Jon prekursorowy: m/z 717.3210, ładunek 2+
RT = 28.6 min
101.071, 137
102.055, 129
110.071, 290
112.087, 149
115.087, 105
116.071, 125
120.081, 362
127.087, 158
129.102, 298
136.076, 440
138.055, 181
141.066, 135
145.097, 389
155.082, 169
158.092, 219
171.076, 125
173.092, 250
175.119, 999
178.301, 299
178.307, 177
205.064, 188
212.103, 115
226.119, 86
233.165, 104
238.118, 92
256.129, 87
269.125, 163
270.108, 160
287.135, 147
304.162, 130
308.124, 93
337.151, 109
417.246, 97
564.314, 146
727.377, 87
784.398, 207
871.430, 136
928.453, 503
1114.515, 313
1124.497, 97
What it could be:
  TAM[Oxidation]GEGSGYFIER, probability 99%
Formula: C61H92N16O22S | Calculated mass: 1432.6293 Da | Backbone bonds with an ion: 10 of 12 | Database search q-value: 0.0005 | Protein: Neuroglian (O3P69_003698, A0AAW0UF96) | Precursor neutral mass: 1432.627 Da
Peaks accounted for: 175.12 y1, 304.16 y2, 417.25 y3, 564.31 y4, 727.38 y5, 784.40 y6, 871.43 y7, 928.45 y8, 1114.52 y10, 173.09 b2, 158.09 y1-NH3, 287.14 y2-NH3, 155.08 b2-H2O, 256.13 b3-CH4SO, 145.10 a2, 205.06 int M[Oxidation]G, 308.12 int SGY, 102.06 imm(E), 112.09 imm(R-NH3), 120.08 imm(F), 136.08 imm(Y)

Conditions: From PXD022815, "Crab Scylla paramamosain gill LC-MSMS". In terms of species, the sample is from Scylla paramamosain. The peptides come from proteins digested with trypsin. For these measurements the instrument was Orbitrap Fusion Lumos and fragmentation was done by HCD.